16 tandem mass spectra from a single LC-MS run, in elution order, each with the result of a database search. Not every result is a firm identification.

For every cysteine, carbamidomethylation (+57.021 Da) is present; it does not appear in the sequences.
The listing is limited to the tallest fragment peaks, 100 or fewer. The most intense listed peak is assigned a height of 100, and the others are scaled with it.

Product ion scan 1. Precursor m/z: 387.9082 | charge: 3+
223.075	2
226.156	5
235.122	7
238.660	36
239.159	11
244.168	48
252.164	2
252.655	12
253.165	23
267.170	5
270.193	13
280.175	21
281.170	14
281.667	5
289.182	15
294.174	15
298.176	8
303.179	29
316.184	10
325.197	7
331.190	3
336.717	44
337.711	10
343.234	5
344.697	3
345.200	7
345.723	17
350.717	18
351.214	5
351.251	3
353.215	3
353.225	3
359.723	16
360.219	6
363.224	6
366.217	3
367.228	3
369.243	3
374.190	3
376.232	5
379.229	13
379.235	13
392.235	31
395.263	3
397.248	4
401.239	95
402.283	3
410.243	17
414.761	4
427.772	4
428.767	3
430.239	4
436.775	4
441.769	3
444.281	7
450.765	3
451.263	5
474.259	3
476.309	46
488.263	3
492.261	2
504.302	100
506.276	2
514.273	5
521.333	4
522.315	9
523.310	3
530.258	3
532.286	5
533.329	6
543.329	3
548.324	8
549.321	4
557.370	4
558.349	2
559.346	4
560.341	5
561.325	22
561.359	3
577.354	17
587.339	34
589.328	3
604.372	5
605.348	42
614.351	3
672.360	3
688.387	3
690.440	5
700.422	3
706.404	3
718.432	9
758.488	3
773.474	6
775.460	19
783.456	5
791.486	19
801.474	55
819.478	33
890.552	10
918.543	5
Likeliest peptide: LRPHTLTVPK [99%]
Assignments:
244.168,y2
343.234,y3
444.281,y4
557.370,y5
298.176,y8+++
270.193,b2
504.302,b4
252.655,b4++
605.348,b5
303.179,b5++
718.432,b6
359.723,b6++
819.478,b7
410.243,b7++
918.543,b8
226.156,y2-H2O
253.165,b2-NH3
587.339,b5-H2O
294.174,b5-H2O++
700.422,b6-H2O
350.717,b6-H2O++
351.214,b6-NH3++
801.474,b7-H2O
401.239,b7-H2O++
451.263,b8-NH3++
476.309,a4
577.354,a5
690.440,a6
791.486,a7
890.552,a8
316.184,internal TLT

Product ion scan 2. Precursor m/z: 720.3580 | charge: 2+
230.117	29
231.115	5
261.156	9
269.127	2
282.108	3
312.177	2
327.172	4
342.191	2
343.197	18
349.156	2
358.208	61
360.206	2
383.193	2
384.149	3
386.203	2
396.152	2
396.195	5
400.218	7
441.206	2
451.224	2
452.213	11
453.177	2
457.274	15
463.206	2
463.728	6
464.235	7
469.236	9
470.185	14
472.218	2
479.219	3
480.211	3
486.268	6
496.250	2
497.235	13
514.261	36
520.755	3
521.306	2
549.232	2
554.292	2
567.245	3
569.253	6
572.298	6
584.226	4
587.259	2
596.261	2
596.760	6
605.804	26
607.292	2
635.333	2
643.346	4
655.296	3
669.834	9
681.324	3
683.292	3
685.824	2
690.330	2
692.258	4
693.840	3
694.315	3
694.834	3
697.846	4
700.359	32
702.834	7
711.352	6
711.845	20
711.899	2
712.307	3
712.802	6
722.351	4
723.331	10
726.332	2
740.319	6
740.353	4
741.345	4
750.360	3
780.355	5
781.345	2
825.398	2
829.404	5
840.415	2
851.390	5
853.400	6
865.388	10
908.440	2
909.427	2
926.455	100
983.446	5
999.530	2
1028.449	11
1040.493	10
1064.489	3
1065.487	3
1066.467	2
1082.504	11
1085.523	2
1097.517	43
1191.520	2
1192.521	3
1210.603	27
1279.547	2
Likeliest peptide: TQIGNPEGPDAPNK via the M+2 peak [99%]
Assignments:
261.156,y2
358.208,y3
343.197,b3
400.218,b4
514.261,b5
740.353,b7
681.324,y7-NH3
383.193,b4-NH3
496.250,b5-H2O
497.235,b5-NH3
722.351,b7-H2O
723.331,b7-NH3
780.355,b8-NH3
486.268,a5

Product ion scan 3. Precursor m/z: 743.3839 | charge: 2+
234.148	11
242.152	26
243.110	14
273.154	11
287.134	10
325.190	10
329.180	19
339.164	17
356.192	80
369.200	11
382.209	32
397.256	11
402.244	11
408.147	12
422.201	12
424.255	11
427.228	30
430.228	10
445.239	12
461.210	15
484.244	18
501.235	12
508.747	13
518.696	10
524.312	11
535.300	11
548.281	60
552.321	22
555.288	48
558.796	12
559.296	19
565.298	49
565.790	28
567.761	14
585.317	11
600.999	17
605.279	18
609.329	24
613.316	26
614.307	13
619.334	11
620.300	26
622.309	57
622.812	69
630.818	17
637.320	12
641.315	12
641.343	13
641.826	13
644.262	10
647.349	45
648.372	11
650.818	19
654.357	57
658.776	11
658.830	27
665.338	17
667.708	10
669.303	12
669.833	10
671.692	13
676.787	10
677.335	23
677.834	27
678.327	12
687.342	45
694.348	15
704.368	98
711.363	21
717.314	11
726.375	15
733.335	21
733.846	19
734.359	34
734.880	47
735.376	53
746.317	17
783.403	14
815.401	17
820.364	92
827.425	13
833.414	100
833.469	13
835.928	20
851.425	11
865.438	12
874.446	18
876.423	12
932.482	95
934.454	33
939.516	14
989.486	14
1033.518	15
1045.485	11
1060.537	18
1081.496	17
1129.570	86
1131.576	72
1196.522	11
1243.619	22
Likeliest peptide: IQNPVISNEDLDK via the M+1 peak [60%]
Assignments:
733.335,y6
820.364,y7
1129.570,y10
565.298,y10++
1243.619,y11
622.309,y11++
242.152,b2
356.192,b3
552.321,b5
613.316,y11-H2O++
677.335,y12-H2O++
677.834,y12-NH3++
339.164,b3-NH3
648.372,b6-NH3
734.359,precursor-NH3++
424.255,internal NPVI
622.812,y11++ isotope

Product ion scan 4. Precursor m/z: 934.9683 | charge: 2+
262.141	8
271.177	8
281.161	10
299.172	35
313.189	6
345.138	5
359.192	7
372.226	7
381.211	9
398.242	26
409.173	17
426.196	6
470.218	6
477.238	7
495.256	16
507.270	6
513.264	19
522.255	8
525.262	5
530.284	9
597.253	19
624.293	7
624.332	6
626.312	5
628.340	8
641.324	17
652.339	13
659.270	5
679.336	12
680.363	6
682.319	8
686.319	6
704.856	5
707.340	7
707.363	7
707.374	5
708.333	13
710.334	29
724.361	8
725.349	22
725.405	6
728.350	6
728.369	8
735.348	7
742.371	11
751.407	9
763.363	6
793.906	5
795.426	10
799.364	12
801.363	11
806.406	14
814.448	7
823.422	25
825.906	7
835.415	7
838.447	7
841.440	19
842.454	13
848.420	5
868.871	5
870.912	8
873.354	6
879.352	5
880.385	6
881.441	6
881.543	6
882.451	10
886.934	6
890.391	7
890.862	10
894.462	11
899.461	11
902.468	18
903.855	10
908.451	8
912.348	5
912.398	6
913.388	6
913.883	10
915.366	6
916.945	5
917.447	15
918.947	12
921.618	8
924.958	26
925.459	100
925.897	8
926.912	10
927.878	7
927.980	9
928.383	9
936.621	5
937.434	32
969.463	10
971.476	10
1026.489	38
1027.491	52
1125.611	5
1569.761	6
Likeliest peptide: QAVVDQTVGGINYLM(+15.99)DK via the M+2 peak [99%]
Assignments:
262.141,y2
409.173,y3
522.255,y4
799.364,y6
969.463,y8
1026.489,y9
735.348,y13++
299.172,b3
398.242,b4
513.264,b5
641.324,b6
742.371,b7
841.440,b8
825.906,y15-NH3++
281.161,b3-H2O
381.211,b4-NH3
495.256,b5-H2O
624.293,b6-NH3
724.361,b7-H2O
725.349,b7-NH3
823.422,b8-H2O
881.441,b9-NH3
271.177,a3
924.958,precursor-H2O++
925.459,precursor-NH3++
345.138,internal DQT
882.451,b9-NH3 isotope
1027.491,y9 isotope

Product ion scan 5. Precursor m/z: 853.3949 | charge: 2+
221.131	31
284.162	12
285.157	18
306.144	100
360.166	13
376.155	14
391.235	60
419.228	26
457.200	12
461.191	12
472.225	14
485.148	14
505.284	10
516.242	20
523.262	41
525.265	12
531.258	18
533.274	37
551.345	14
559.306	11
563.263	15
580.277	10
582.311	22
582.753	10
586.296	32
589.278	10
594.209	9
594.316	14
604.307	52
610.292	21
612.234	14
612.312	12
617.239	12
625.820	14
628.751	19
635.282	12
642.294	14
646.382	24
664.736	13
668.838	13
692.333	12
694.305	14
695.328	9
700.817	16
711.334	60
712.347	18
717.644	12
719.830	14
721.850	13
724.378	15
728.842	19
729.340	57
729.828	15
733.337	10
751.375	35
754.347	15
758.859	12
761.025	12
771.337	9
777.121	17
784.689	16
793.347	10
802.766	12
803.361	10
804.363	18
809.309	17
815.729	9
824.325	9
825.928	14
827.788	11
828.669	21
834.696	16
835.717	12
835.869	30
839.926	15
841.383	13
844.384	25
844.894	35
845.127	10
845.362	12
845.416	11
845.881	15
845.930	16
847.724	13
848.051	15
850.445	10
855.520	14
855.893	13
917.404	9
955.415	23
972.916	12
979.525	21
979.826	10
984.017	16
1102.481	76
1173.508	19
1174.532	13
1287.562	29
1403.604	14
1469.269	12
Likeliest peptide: TFGINAFDETSGYQR [75%]
Assignments:
523.262,y4
610.292,y5
711.334,y6
955.415,y8
1102.481,y9
1173.508,y10
1287.562,y11
700.817,y12++
729.340,y13++
306.144,b3
419.228,b4
533.274,b5
604.307,b6
751.375,b7
1403.604,b13
694.305,y6-NH3
635.282,y11-H2O++
516.242,b5-NH3
586.296,b6-H2O
221.131,a2
391.235,a4
844.384,precursor-H2O++
844.894,precursor-NH3++
285.157,internal GIN

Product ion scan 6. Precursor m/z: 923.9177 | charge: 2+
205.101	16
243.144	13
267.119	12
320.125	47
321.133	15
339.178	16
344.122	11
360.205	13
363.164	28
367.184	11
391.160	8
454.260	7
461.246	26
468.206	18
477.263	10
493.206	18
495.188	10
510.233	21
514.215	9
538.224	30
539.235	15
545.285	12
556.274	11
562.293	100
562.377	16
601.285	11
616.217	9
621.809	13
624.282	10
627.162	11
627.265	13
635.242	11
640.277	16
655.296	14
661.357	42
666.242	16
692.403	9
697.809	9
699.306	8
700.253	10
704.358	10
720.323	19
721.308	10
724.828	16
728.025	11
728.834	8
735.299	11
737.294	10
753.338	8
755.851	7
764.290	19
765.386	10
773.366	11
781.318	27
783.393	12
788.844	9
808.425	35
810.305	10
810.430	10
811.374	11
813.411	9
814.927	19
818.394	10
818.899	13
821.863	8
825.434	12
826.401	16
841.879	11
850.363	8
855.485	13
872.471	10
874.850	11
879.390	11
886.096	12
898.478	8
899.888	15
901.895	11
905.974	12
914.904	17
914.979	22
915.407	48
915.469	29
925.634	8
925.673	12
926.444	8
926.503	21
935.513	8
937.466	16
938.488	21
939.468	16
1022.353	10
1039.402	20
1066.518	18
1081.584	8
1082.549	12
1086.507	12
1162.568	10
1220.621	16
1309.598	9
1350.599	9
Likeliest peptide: FGDAFNEQ(+0.98)EFVTTNAR [95%]
Assignments:
360.205,y3
461.246,y4
562.293,y5
661.357,y6
808.425,y7
937.466,y8
1066.518,y9
1309.598,y11
655.296,y11++
728.834,y12++
821.863,y14++
205.101,b2
320.125,b3
391.160,b4
538.224,b5
781.318,b7
1039.402,b9
720.323,y12-NH3++
755.851,y13-NH3++
841.879,y15-NH3++
635.242,b6-NH3
764.290,b7-NH3
363.164,a4
510.233,a5
914.904,precursor-H2O++
915.407,precursor-NH3++

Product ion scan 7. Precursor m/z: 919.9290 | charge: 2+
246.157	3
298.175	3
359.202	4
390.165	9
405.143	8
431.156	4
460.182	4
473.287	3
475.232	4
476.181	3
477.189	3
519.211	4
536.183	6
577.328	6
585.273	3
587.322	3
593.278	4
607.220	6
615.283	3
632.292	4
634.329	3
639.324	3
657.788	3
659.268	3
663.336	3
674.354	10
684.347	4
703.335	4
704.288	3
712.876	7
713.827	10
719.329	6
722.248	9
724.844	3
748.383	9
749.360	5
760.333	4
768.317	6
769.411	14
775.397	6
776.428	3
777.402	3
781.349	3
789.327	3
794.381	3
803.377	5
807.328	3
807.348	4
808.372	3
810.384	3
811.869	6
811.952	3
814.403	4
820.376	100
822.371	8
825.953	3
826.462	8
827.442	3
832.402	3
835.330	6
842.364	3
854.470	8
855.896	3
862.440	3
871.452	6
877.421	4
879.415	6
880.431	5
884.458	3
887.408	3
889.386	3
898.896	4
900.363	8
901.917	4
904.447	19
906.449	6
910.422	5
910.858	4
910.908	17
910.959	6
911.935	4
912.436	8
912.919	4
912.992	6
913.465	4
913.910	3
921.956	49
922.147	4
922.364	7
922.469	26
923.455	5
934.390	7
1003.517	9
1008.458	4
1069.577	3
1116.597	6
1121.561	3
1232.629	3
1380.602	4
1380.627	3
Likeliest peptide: MSADMADLVETSNNIAR via the M+1 peak [99%]
Assignments:
246.157,y2
473.287,y4
587.322,y5
674.354,y6
775.397,y7
904.447,y8
1003.517,y9
1116.597,y10
810.384,y15++
405.143,b4
536.183,b5
607.220,b6
722.248,b7
835.330,b8
934.390,b9
887.408,y8-NH3
910.422,precursor-H2O++
910.908,precursor-NH3++

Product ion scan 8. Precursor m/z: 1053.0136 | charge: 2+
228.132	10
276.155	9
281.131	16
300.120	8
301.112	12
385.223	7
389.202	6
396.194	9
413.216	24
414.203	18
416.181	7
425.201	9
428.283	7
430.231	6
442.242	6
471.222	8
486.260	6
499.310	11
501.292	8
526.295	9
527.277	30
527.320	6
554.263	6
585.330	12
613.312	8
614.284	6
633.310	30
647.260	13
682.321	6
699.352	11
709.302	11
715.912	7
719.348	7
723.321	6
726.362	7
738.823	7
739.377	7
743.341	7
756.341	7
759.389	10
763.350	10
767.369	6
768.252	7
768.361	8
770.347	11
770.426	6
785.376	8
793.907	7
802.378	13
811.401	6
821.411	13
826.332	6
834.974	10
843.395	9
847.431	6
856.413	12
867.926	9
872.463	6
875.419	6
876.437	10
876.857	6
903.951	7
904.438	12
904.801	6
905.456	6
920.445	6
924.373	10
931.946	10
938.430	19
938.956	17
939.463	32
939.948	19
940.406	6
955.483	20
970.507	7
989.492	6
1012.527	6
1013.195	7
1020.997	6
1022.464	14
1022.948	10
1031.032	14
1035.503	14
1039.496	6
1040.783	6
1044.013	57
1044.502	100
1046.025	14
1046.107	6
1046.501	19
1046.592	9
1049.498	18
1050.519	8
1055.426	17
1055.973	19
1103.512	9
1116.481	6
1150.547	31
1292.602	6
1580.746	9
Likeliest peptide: INAN(+0.98)IGNSAVTSSIEEEVEK [45%]; or INANIGN(+0.98)SAVTSSIEEEVEK [40%]; or IN(+0.98)ANIGNSAVTSSIEEEVEK [5%]
Assignments (top candidate):
276.155,y2
633.310,y5
875.419,y7
1049.498,y9
1150.547,y10
903.951,y17++
939.463,y18++
228.132,b2
414.203,b4
527.277,b5
785.376,b8
856.413,b9
955.483,b10
486.260,y4-H2O
396.194,b4-H2O
767.369,b8-H2O
768.361,b8-NH3
1039.496,b11-NH3
1044.013,precursor-H2O++
1044.502,precursor-NH3++
301.112,internal NAN(+0.98)
389.202,internal TSSI

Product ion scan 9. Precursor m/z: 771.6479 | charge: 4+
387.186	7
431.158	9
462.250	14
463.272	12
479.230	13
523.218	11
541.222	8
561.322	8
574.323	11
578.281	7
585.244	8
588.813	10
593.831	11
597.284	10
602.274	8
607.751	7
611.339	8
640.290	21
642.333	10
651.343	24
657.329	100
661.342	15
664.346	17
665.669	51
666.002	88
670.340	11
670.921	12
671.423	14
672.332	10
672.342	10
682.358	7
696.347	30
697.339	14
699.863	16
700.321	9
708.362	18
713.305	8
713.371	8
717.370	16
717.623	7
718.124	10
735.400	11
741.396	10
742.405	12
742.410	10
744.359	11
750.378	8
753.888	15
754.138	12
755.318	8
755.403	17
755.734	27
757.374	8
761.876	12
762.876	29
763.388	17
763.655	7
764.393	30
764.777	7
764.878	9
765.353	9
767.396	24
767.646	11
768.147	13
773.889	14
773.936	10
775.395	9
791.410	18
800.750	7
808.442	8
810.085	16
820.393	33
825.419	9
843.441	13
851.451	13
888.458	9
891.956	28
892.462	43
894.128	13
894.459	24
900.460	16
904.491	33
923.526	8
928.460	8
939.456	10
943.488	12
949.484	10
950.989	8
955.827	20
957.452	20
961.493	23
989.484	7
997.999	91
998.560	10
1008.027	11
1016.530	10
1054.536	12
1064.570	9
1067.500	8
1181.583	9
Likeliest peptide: AFGKEEISVKPN(+0.98)GVLDNLTLHYPNEAAR [98%]
Assignments:
657.329,y6
820.393,y7
957.452,y8
479.230,y8++
699.863,y12++
757.374,y13++
891.956,y16++
949.484,y17++
997.999,y18++
665.669,y18+++
708.362,y19+++
741.396,y20+++
894.128,y24+++
955.827,y26+++
753.888,y27++++
775.395,b7
961.493,b9
593.831,b11++
651.343,b12++
843.441,b16++
900.460,b17++
755.403,b21+++
989.484,y18-NH3++
943.488,b9-H2O
642.333,b12-H2O++
767.396,precursor-NH3++++
387.186,internal KEE
597.284,internal PN(+0.98)GVLD
666.002,y18+++ isotope
754.138,y27++++ isotope
755.734,b21+++ isotope
767.646,precursor-NH3++++ isotope
892.462,y16++ isotope
894.459,y24+++ isotope

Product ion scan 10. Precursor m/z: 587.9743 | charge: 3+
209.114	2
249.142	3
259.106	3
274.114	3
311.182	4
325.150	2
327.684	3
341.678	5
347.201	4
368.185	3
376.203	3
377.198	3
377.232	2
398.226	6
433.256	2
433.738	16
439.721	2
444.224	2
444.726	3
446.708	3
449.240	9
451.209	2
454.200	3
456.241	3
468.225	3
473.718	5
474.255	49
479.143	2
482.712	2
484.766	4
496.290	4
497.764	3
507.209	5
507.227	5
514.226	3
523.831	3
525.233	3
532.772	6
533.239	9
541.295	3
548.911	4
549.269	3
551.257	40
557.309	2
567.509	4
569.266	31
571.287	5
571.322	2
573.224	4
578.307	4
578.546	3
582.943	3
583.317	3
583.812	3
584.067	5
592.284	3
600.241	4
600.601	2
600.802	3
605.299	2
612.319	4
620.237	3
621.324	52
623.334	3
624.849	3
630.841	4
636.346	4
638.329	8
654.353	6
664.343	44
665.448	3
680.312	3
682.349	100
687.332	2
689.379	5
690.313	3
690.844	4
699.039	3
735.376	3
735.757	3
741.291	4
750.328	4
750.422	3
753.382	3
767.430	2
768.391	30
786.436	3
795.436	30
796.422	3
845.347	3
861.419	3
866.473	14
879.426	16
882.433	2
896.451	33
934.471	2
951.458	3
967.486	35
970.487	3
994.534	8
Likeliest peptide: none found

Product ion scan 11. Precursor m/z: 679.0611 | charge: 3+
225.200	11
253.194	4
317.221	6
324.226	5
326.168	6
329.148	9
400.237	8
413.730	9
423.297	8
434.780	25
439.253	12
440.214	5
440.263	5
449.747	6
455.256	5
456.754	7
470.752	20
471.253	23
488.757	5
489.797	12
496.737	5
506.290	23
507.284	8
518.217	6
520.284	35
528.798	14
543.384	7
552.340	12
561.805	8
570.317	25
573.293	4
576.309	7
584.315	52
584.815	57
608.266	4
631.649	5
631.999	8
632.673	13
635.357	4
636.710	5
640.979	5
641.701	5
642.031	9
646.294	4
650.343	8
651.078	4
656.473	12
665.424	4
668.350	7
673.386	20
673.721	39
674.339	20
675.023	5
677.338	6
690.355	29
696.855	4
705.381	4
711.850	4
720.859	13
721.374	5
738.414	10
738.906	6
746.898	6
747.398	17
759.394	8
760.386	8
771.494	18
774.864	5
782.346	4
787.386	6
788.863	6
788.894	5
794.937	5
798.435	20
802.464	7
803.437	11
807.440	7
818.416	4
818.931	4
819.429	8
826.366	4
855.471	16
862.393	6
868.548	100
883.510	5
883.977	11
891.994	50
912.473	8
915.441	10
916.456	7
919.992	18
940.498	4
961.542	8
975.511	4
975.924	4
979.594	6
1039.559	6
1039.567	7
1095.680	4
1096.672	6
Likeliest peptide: (+26.02)-LLAVHHENVQPDILILGK [60%]
Assignments:
317.221,y3
543.384,y5
656.473,y6
771.494,y7
868.548,y8
434.780,y8++
1095.680,y10
738.414,y13++
891.994,y16++
253.194,b2
324.226,b3
423.297,b4
413.730,b7++
940.498,b8
470.752,b8++
1039.567,b9
520.284,b9++
584.315,b10++
690.355,b12++
746.898,b13++
803.437,b14++
489.797,y9-H2O++
798.435,y14-NH3++
794.937,b14-NH3++
225.200,a2
673.386,precursor-NH3+++
326.168,internal PDI
439.253,internal PDIL
440.214,internal VQPD
552.340,internal PDILI
665.424,internal PDILIL
471.253,b8++ isotope
584.815,b10++ isotope
673.721,precursor-NH3+++ isotope

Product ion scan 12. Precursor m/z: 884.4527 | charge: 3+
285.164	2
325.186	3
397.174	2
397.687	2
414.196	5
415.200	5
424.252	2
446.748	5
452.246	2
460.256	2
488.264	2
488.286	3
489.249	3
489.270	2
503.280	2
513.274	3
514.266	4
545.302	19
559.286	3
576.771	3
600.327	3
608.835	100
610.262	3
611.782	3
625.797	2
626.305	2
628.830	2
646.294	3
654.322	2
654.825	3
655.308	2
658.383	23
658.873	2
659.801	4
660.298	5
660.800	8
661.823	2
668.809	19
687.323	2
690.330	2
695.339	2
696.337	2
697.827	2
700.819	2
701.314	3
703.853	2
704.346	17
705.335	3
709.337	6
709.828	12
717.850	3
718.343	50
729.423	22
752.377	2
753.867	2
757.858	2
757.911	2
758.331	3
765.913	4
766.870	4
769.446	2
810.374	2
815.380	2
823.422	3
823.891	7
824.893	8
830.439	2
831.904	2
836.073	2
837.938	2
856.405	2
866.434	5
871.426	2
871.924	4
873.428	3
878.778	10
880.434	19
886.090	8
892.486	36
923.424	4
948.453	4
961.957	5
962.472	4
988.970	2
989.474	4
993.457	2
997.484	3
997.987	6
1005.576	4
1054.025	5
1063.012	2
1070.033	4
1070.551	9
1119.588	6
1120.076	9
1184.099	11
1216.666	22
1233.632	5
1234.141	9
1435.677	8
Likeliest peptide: GQVEVN(+0.98)DHLQTNVPNIYAIGDVVR [85%]; or GQVEVNDHLQ(+0.98)TNVPNIYAIGDVVR [5%]
Assignments (top candidate):
488.286,y4
545.302,y5
658.383,y6
729.423,y7
892.486,y8
446.748,y8++
1005.576,y9
1216.666,y11
608.835,y11++
765.913,y14++
1070.033,y19++
1119.588,y20++
1184.099,y21++
1233.632,y22++
414.196,b4
993.457,b9
611.782,b11++
668.809,b12++
1435.677,b13
718.343,b13++
766.870,b14++
823.891,b15++
880.434,b16++
961.957,b17++
997.484,b18++
1054.025,b19++
600.327,y11-NH3++
397.174,b4-NH3
659.801,b12-H2O++
660.298,b12-NH3++
709.337,b13-H2O++
709.828,b13-NH3++
757.858,b14-H2O++
815.380,b15-NH3++
871.426,b16-H2O++
871.924,b16-NH3++
988.970,b18-NH3++
878.778,precursor-NH3+++
325.186,internal PNI
424.252,internal VPNI
559.286,internal PNIYA
989.474,b18-NH3++ isotope
997.987,b18++ isotope
1234.141,y22++ isotope

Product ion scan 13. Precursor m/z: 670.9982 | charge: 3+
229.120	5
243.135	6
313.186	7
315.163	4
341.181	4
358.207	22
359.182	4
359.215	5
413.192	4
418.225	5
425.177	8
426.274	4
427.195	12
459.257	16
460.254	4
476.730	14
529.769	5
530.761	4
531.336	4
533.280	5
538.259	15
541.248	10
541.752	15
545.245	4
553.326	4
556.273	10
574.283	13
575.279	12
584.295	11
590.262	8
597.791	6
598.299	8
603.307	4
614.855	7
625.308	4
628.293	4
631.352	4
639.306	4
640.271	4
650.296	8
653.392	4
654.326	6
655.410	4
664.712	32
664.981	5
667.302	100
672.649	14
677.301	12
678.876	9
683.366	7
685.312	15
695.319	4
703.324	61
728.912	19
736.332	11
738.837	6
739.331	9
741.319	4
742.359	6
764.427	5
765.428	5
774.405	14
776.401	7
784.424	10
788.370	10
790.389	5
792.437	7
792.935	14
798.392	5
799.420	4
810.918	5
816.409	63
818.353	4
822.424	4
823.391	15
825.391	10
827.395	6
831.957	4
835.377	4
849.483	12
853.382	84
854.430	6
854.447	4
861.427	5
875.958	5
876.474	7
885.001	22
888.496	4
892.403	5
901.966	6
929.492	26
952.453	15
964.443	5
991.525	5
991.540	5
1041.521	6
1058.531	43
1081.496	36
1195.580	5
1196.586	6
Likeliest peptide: HESALEWVELLEDTPNK via the M+1 peak [99%]
Assignments:
358.207,y3
459.257,y4
574.283,y5
703.324,y6
816.409,y7
929.492,y8
1058.531,y9
529.769,y9++
425.177,b4
538.259,b5
667.302,b6
853.382,b7
427.195,b7++
952.453,b8
476.730,b8++
1081.496,b9
541.248,b9++
597.791,b10++
654.326,b11++
341.181,y3-NH3
556.273,y5-H2O
685.312,y6-H2O
798.392,y7-H2O
1041.521,y9-NH3
835.377,b7-H2O
639.306,a6
825.391,a7
664.981,precursor-NH3+++
229.120,internal VE
243.135,internal LE
541.752,b9++ isotope
598.299,b10++ isotope

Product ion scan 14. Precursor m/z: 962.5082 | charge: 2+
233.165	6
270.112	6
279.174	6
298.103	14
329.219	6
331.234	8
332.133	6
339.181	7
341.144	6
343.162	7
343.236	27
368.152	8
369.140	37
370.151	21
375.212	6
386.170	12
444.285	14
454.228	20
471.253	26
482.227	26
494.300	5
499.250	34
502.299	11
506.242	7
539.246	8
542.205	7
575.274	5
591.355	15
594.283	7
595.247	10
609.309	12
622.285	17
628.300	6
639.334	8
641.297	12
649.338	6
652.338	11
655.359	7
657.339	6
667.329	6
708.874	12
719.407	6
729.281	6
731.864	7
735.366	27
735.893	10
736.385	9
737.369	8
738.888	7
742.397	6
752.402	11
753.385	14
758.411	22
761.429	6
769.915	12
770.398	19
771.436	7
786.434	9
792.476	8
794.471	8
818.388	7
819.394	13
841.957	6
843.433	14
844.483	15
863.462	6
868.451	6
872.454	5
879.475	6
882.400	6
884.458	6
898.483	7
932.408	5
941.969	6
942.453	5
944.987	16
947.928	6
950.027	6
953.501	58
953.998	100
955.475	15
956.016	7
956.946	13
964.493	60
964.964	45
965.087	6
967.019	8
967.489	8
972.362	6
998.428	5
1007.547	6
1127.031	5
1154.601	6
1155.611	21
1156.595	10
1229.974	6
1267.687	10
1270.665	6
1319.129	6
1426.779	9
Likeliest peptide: QN(+0.98)AAIGTIFTDSIFTPVK [65%]
Assignments:
343.236,y3
444.285,y4
591.355,y5
1007.547,y9
1154.601,y10
1267.687,y11
769.915,y14++
898.483,y17++
386.170,b4
499.250,b5
770.398,b8
761.429,y14-NH3++
298.103,b3-NH3
368.152,b4-H2O
369.140,b4-NH3
482.227,b5-NH3
539.246,b6-NH3
752.402,b8-H2O
753.385,b8-NH3
953.501,precursor-H2O++
953.998,precursor-NH3++

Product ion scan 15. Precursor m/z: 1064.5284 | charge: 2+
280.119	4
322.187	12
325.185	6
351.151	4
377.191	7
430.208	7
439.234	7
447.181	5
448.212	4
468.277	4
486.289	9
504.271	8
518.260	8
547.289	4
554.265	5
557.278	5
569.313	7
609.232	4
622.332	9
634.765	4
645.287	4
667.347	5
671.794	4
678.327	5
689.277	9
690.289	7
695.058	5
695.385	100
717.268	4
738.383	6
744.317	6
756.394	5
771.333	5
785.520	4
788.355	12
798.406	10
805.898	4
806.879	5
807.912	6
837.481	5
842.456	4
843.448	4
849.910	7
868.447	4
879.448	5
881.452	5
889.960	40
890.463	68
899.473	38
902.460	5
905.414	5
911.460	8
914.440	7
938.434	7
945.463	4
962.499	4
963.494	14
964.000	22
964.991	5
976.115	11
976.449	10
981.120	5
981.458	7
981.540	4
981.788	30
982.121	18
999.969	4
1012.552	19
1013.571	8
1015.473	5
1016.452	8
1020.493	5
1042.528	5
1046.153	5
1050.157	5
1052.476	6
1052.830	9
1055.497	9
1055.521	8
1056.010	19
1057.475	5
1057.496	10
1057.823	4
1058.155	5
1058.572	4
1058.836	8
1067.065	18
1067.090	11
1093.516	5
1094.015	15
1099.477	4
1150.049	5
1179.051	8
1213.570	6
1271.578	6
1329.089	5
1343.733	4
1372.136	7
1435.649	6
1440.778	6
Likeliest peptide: SDFPNQVN(+0.98)NVLGFPYIFR [55%]; or SDFPNQVNN(+0.98)VLGFPYIFR [40%]
Assignments (top candidate):
322.187,y2
695.385,y5
842.456,y6
899.473,y7
1012.552,y8
889.960,y15++
963.494,y16++
447.181,b4
689.277,b6
788.355,b7
881.452,y15-NH3++
771.333,b7-NH3
1099.477,b10-NH3
1055.521,precursor-H2O++
1056.010,precursor-NH3++
890.463,y15++ isotope
964.000,y16++ isotope

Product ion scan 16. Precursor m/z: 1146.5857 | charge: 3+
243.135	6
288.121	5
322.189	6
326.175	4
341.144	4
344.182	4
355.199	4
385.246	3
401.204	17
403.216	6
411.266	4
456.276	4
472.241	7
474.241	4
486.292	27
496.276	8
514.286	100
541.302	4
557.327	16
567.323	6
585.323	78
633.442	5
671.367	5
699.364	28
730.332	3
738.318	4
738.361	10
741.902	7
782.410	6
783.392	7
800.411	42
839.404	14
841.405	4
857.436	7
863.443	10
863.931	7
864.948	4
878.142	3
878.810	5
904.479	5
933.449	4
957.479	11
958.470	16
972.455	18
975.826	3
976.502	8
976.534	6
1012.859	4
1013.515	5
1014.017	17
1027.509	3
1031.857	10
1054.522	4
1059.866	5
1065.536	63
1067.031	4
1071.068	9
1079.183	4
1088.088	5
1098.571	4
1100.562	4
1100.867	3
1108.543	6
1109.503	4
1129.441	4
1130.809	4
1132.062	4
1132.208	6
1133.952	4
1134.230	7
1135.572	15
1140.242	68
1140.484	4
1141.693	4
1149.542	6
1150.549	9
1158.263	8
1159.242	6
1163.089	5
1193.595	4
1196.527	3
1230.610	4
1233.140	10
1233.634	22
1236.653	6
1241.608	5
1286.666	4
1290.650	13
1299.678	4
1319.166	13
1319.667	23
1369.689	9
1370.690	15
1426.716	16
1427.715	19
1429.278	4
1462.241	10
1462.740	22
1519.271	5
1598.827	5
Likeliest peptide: IETGVANTGDPVEIIGMGAEKLTSTITGVEMFR via the M+1 peak [35%]
Assignments:
322.189,y2
738.361,y6
839.404,y7
1241.608,y11
741.902,y13++
1031.857,y30+++
1065.536,y31+++
243.135,b2
344.182,b3
401.204,b4
1098.571,b22++
1299.678,b26++
326.175,b3-H2O
1290.650,b26-H2O++
1369.689,b28-H2O++
1140.242,precursor-H2O+++

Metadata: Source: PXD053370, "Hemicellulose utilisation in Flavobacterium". This sample is of Flavobacterium sp. F52 origin. Conditions of this sample: material: whole cells; medium: minimal A medium with glucose. The protease here was trypsin. What were the spectra measured on? Orbitrap Fusion.